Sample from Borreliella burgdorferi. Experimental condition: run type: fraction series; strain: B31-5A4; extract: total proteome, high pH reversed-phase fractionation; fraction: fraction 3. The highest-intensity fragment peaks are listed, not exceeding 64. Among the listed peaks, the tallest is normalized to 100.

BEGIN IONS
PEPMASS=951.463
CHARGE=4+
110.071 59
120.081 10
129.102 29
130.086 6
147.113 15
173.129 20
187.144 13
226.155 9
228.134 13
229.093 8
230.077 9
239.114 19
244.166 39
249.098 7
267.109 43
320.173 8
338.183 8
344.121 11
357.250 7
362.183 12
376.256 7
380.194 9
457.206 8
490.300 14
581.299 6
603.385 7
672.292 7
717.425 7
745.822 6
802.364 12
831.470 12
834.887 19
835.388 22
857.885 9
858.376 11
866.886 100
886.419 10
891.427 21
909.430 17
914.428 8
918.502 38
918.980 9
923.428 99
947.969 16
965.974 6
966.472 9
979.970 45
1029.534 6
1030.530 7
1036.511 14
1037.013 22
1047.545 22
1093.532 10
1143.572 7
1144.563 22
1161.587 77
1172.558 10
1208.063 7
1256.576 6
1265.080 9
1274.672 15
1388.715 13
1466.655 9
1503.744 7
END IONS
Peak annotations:
- 147.113: y(1) +K
- 376.256: y(3) +TK
- 490.300: y(4) +N
- 603.385: y(5) +L
- 717.425: y(6) +N
- 831.470: y(7) +N
- 918.502: y(8) +S
- 1047.545: y(9) +E
- 1161.587: y(10) +N
- 581.299: y(10)^2
- 1274.672: y(11) +I
- 1388.715: y(12) +N
- 1503.744: y(13) +D
- 267.109: b(2) +HE
- 380.194: b(3) +L
- 672.292: b(11)^2
- 745.822: b(12)^2 +F
- 802.364: b(13)^2 +L
- 866.886: b(14)^2 +E
- 923.428: b(15)^2 +I
- 979.970: b(16)^2 +I
- 1036.511: b(17)^2 +L
- 1093.532: b(18)^2 +N
- 1208.063: b(20)^2 +ND
- 1265.080: b(21)^2 +N
- 129.102: y(1)-18
- 130.086: y(1)-17
- 1029.534: y(9)-18
- 1143.572: y(10)-18
- 1144.563: y(10)-17
- 249.098: b(2)-18
- 362.183: b(3)-18
- 857.885: b(14)-18^2
- 858.376: b(14)-17^2
- 914.428: b(15)-18^2
- 1256.576: b(21)-17^2
- 239.114: a(2)
- 228.134: int(LN)
- 229.093: int(NN)
- 230.077: int(ND)
- 344.121: int(NND)
- 457.206: int(LNND)
- 110.071: Imm-H
- 120.081: Imm-F
- 1030.530: y(9)-18 M+1
- 1037.013: b(17)^2 M+1
Proposed peptide: HELM[Oxidation]STNNEDRFLEIILNNDNINESNNLNTKK (0.99)
Bond coverage: 22 of 31; Neutral mass: 3801.823 Da